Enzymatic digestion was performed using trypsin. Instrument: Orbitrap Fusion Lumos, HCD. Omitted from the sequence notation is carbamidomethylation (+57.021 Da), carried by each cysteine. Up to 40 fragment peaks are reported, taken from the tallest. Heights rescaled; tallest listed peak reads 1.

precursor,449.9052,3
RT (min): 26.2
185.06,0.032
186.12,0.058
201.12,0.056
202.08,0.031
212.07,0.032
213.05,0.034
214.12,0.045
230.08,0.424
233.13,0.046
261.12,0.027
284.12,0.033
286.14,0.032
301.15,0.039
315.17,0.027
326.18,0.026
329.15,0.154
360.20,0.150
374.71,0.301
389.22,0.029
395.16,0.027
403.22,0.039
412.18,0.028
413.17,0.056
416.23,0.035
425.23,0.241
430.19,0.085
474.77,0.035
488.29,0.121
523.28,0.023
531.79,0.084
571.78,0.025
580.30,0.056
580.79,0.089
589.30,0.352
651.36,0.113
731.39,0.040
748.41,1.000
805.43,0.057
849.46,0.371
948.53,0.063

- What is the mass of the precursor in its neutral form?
  Neutral mass: 1346.694 Da; formula: (m/z − 1.00728) × 3.

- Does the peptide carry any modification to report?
  Negative.

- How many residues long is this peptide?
  Number of residues: 12.

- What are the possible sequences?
    GLDNVTPYKGQR [99%]

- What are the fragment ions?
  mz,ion
748.41,y6
230.08,internal DN
849.46,y7
589.30,y10^2+
374.71,y6^2+
425.23,y7^2+
329.15,internal DNV
360.20,y3
488.29,y4
651.36,y5
580.79,y10-NH3^2+
430.19,internal DNVT
531.79,y9^2+
948.53,y8
186.12,internal KG
201.12,internal VT
580.30,y10-H2O^2+
233.13,internal PY-CO
214.12,internal NV
731.39,y6-NH3
474.77,y8^2+
416.23,y7-H2O^2+
286.14,b3
202.08,internal DN-CO
389.22,internal PYK
261.12,internal PY
315.17,internal NVT
326.18,y5^2+

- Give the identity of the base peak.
  It is y6 at m/z 748.41: the last 6 residues (PYKGQR), charge 1+.

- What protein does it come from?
  Protein disulfide-isomerase (CTHT_0067360, G0SGS2, Chaetomium thermophilum), residues 102 to 113.